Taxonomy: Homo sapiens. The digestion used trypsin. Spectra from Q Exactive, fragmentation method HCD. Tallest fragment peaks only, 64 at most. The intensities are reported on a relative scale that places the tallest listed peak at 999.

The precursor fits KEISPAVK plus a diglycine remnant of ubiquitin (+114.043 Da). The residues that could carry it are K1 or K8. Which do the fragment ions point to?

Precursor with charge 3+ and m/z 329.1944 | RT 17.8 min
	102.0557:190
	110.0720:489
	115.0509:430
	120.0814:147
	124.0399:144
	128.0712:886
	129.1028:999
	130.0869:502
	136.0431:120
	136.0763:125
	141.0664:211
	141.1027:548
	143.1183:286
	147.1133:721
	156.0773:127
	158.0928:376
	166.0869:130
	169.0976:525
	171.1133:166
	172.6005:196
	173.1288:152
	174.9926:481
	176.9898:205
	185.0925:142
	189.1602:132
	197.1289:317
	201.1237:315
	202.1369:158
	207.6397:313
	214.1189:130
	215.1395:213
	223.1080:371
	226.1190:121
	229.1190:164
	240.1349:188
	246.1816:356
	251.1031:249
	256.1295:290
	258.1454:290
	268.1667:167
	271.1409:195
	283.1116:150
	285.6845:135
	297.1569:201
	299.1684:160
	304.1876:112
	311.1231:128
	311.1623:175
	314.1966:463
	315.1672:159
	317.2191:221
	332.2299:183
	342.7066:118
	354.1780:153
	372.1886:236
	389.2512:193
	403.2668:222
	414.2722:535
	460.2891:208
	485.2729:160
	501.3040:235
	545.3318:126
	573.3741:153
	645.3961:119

Site: K1. Peptide: K(gg)EISPAVK. Putting the modification on K1 matches y1 at 147.1133, y2 at 246.1816 and y4 at 414.2722; putting it on K8 does not.

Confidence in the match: very high, 99%
Interpreted peaks: 102.0557 (imm. E), 129.1028 (y1-H2O), 130.0869 (y1-NH3), 147.1133 (y1), 207.6397 (y4++), 246.1816 (y2), 256.1295 (internal SPA), 268.1667 (internal PAV), 317.2191 (y3), 354.1780 (b2-H2O), 372.1886 (b2), 414.2722 (y4), 485.2729 (b3), 501.3040 (y5)